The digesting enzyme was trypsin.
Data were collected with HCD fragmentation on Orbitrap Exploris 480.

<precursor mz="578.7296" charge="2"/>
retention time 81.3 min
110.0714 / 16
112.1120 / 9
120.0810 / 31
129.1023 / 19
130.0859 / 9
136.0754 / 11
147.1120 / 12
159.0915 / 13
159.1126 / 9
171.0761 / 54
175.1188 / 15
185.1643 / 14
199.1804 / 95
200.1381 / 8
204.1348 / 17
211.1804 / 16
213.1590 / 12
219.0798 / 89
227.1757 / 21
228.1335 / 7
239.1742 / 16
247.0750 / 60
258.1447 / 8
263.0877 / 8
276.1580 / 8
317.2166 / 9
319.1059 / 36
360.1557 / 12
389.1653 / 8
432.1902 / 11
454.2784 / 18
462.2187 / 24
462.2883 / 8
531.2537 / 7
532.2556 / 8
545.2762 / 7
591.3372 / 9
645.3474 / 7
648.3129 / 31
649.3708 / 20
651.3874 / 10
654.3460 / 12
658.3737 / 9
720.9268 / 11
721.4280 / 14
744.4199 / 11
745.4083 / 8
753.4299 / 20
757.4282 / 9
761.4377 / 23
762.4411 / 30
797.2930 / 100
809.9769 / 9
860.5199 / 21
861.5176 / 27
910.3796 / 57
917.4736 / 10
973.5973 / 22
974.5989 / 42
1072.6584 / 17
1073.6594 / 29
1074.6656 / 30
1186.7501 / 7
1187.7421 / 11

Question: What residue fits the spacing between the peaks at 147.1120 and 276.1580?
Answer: The residue mass of glutamate (E) is 129.0426, which matches the gap of 129.0460.

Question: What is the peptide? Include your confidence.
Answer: DMIC[Methylthio]WGEEK (99%)

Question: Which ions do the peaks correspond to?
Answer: y6+ (797.2930), a2+ (219.0798), b2+ (247.0750), y7+ (910.3796), y4+ (462.2187), y1-H2O+ (129.1023), immonium W (159.0915), b3+ (360.1557), y1+ (147.1120), y1-NH3+ (130.0859), y2-H2O+ (258.1447), y2+ (276.1580)
Apparently also in the isolation window: LLGNM[Oxidation]IVIVLGHHLGK (3+), giving y2+ (204.1348), b2+ (227.1757), y3+ (317.2166), y4+ (454.2784), b5+ (545.2762), y5+ (591.3372), b7+ (757.4282), y7+ (761.4377), y9+ (973.5973), y10+ (1072.6584)